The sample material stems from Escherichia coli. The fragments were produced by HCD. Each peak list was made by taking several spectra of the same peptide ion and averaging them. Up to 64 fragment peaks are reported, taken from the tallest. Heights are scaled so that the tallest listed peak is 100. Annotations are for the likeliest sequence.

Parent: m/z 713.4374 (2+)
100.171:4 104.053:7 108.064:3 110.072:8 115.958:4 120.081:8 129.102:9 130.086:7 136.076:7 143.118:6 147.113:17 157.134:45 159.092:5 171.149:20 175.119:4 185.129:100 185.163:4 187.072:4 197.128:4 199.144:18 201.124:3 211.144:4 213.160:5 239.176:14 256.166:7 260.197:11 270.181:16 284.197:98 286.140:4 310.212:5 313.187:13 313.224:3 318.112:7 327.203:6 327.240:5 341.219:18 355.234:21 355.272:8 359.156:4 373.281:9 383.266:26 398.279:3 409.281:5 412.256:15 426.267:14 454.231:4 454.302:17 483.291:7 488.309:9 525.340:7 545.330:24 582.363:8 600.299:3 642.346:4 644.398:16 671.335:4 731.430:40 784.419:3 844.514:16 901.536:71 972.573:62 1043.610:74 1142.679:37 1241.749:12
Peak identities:
m/z 147.113: y1
m/z 260.197: y2
m/z 373.281: y3
m/z 488.309: y4
m/z 545.330: y5
m/z 644.398: y6
m/z 731.430: y7
m/z 844.514: y8
m/z 901.536: y9
m/z 972.573: y10
m/z 1043.610: y11
m/z 1142.679: y12
m/z 1241.749: y13
m/z 185.129: b2
m/z 284.197: b3
m/z 383.266: b4
m/z 454.302: b5
m/z 525.340: b6
m/z 582.363: b7
m/z 129.102: y1-H2O
m/z 130.086: y1-NH3
m/z 355.272: y3-H2O
m/z 157.134: a2
m/z 171.149: int VV-CO
m/z 185.163: int IV-CO
m/z 199.144: int VV
m/z 201.124: int LS
m/z 213.160: int IV
m/z 270.181: int VVA
m/z 286.140: int GDI
m/z 313.187: int AAGL
m/z 341.219: int VVAA
m/z 359.156: int SVGD
Best hit: AIVVAAGLSVGDIIK
Reliability: secure
Mods: none
Molecular formula: C65H116N16O19
Explained intensity: 81%
Organism: Escherichia coli